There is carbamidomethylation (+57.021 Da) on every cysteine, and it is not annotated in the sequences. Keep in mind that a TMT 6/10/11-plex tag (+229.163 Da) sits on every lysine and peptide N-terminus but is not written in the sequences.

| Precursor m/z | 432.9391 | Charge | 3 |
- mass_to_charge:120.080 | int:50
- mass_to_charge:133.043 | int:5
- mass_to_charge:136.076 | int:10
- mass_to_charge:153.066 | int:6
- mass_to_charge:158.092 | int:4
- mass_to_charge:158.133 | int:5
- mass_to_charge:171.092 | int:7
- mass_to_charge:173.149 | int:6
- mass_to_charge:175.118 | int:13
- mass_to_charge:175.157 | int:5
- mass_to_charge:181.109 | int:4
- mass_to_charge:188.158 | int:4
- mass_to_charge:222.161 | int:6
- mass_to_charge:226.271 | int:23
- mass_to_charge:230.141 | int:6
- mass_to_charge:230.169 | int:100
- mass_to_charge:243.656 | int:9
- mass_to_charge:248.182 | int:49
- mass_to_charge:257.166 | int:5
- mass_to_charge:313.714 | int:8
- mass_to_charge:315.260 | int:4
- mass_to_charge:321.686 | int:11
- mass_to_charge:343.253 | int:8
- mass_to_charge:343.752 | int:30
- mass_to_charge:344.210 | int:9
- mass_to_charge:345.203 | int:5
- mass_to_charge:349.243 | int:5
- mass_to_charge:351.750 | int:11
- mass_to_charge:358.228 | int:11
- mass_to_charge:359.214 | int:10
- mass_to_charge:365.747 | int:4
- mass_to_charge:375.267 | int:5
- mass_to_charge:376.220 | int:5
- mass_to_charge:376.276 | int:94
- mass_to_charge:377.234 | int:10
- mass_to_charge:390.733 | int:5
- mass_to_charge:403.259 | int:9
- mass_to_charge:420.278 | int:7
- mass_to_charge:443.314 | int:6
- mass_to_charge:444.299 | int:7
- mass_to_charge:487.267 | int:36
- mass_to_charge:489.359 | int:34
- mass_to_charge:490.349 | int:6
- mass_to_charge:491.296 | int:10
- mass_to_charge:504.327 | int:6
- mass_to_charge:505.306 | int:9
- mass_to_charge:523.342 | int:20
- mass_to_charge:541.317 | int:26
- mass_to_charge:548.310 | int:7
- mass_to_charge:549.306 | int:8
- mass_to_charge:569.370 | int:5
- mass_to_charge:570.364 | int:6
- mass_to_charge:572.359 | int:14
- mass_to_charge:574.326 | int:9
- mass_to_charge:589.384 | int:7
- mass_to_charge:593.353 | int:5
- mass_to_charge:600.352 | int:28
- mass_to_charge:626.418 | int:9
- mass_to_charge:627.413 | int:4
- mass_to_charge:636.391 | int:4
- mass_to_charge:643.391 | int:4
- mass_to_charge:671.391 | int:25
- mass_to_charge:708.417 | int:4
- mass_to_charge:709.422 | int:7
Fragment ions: 376.276 (y1), 489.359 (y2), 626.418 (y3), 313.714 (y3++), 359.214 (b1), 487.267 (b2), 600.352 (b3), 671.391 (b4), 572.359 (a3), 230.169 (whole tag)
Rank 1: EQIAHLK
Estimated confidence: good
Runners-up: none close
Modifications: only the fixed ones
Chemical formula: C53[13C]8H103N13[15N]2O15
Theoretical neutral mass: 1295.7967 Da
Mass error: -1.0 ppm
Bond coverage: 6 of 6
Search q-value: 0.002
Protein match: Zinc fingers and homeoboxes protein 2 (ZHX2, Q9Y6X8)
Observed mass: 1295.795 Da

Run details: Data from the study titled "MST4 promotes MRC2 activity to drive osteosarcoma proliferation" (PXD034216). This sample is of Homo sapiens origin. The sample: strain: SaOS-2; material: osteosarcoma cells; tmt mix: MST4 overexpression and empty vector control, three replicates each. Cleaved with trypsin. Acquired on Orbitrap Fusion with HCD.